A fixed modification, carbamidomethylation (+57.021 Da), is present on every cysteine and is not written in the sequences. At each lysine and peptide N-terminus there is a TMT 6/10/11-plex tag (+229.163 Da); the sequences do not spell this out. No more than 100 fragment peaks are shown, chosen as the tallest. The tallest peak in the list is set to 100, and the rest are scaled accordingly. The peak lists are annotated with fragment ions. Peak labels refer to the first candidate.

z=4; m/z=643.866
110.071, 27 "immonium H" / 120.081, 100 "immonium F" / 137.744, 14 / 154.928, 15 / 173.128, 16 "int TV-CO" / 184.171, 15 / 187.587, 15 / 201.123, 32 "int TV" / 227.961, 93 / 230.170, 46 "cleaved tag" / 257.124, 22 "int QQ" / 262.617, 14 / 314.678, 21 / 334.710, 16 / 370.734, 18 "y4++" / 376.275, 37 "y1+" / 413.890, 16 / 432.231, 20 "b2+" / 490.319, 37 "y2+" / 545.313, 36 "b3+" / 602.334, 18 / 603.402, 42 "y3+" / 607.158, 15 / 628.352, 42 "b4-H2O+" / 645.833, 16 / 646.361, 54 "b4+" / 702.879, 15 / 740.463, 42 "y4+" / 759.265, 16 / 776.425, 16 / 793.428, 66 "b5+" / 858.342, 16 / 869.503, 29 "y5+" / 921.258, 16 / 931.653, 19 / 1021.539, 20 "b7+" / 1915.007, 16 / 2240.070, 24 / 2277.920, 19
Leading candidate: SDLTFLDLTVQQIEHLNK
Confidence: confident
PTMs: only the fixed ones
Theoretical neutral mass: 2571.4314 Da
Matched intensity: 62%
Cleavages seen: 10 of 17
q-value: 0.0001
Observed mass: 2571.435 Da

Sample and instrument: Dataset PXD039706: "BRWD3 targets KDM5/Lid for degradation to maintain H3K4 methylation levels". Organism: Drosophila melanogaster. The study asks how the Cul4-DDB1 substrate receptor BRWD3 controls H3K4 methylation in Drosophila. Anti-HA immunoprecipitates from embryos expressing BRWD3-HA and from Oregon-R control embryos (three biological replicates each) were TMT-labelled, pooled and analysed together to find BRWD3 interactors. Sample conditions: material: embryos; time: 18-24 h after egg laying; extract: anti-HA immunoprecipitation; mixed conditions: BRWD3-HA IP and Oregon-R control IP, 3 replicates each. The peptides result from digestion with trypsin. Spectra were recorded on Orbitrap Fusion using HCD fragmentation.